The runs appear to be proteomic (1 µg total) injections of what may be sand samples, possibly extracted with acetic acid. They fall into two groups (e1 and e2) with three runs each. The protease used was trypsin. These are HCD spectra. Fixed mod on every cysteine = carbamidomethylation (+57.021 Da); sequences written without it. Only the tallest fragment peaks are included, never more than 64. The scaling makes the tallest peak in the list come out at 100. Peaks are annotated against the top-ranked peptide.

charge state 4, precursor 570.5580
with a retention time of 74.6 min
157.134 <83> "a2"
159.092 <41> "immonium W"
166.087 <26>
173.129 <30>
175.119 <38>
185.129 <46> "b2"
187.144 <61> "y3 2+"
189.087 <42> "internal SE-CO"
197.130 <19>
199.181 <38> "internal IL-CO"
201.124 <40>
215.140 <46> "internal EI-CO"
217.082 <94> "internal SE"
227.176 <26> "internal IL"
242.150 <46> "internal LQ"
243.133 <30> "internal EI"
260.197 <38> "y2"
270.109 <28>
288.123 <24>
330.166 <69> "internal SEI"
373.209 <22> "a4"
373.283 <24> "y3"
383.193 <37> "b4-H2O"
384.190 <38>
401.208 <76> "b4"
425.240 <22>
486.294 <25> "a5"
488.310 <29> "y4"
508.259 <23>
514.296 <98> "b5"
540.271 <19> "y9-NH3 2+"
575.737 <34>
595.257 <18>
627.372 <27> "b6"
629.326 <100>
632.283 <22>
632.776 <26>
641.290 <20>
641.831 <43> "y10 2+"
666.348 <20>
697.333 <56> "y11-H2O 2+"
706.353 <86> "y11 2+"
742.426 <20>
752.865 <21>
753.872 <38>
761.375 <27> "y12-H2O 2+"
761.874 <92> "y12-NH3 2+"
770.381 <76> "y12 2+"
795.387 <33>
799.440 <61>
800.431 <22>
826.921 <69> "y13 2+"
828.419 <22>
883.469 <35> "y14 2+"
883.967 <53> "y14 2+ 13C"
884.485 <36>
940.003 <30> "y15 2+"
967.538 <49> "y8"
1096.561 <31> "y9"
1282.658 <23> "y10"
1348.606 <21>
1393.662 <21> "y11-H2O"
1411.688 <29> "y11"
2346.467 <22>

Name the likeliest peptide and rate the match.
LASEILLQEWEHARDDLLK (near certain)

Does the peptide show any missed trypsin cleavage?
Yes; the enzyme missed 1, after R14.